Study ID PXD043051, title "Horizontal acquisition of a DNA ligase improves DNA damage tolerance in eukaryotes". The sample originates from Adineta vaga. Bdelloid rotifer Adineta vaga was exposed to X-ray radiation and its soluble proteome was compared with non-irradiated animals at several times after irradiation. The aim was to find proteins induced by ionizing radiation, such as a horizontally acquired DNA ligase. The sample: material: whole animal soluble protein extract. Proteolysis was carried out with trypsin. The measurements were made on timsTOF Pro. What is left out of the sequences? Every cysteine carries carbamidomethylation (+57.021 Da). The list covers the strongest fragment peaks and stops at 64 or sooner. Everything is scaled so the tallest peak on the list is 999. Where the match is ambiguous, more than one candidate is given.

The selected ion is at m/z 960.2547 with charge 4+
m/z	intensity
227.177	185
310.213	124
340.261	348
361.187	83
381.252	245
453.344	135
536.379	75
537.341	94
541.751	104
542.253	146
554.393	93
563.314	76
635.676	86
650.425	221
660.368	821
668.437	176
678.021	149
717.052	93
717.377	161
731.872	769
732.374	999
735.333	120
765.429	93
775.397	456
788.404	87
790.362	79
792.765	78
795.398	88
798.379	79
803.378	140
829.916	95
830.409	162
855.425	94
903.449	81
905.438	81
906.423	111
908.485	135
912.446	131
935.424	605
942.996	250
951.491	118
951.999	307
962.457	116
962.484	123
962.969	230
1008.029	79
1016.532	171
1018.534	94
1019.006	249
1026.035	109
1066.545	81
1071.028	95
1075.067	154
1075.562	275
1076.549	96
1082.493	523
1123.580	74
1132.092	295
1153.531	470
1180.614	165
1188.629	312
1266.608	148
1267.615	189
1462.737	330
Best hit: VIIVTNPNVDHQAITESAFVNIPVIAFCDPSTSLR, 90%
Modified residues: only the fixed ones; Molecular formula: C171H273N45O53S; Calculated mass: 3836.9771 Da; Explained intensity: 62%; Observed mass: 3836.990 Da
Assigned peaks:
- 563.314: y5+
- 660.368: y6+ +P
- 775.397: y7+ +D
- 935.424: y8+ +C
- 1082.493: y9+ +F
- 541.751: y9++
- 1153.531: y10+ +A
- 1266.608: y11+ +I
- 1462.737: y13+ +PV
- 731.872: y13++
- 951.999: b18++
- 1075.067: b20++ +FV
- 1132.092: b21++ +N
- 1188.629: b22++ +I
- 942.996: b18-H2O++
- 1016.532: b19-H2O++
- 1066.545: b20-NH3++
- 1123.580: b21-NH3++
- 227.177: int II
- 310.213: int IPV
- 361.187: int FVN
- 381.252: int PVIA
- 732.374: y13++ 13C
- 1075.562: b20++ 13C
- 1267.615: y11+ 13C